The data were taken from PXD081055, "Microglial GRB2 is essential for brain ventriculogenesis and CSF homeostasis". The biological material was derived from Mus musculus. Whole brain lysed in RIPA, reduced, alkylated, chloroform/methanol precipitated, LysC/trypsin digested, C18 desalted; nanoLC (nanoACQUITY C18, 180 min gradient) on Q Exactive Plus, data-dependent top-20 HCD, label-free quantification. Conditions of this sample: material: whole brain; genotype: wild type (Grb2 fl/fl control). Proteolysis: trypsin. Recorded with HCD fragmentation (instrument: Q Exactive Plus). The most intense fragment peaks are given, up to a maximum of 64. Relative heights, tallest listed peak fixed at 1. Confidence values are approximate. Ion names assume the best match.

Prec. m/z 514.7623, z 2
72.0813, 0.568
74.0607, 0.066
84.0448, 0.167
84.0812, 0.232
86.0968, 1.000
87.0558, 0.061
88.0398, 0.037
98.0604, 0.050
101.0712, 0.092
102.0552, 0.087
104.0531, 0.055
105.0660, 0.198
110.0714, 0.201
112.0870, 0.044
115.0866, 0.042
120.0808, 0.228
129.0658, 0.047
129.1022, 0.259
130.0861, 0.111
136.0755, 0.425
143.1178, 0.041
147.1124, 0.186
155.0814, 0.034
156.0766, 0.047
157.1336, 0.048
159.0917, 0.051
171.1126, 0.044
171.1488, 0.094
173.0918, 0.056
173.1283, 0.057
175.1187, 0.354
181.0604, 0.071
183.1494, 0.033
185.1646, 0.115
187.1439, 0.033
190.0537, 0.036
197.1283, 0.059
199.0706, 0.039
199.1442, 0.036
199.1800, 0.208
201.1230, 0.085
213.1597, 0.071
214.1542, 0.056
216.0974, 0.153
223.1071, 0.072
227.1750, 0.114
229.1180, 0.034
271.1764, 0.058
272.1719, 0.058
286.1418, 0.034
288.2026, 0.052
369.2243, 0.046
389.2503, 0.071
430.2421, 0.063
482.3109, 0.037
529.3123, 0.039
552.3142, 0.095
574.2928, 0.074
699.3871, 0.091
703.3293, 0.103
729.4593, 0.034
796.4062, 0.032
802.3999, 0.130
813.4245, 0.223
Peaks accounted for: 175.12: y1 +R, 288.20: y2 +L, 389.25: y3 +T, 552.31: y4 +Y, 699.39: y5 +F, 813.42: y6 +N, 216.10: b2 +SQ, 271.18: y2-17, 199.07: b2-17, 74.06: T immonium, 84.04: Q-17 immonium, 86.10: L/I immonium, 87.06: N immonium, 101.07: Q immonium, 112.09: R-17 immonium, 120.08: F immonium, 136.08: Y immonium
Candidate: SQNFYTLR
Match probability: 0.99
Modified residues: none
Formula: C46H69N13O14
Error: +1.3 ppm
Bond coverage: 6 of 7
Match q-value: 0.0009
Precursor neutral mass: 1027.510 Da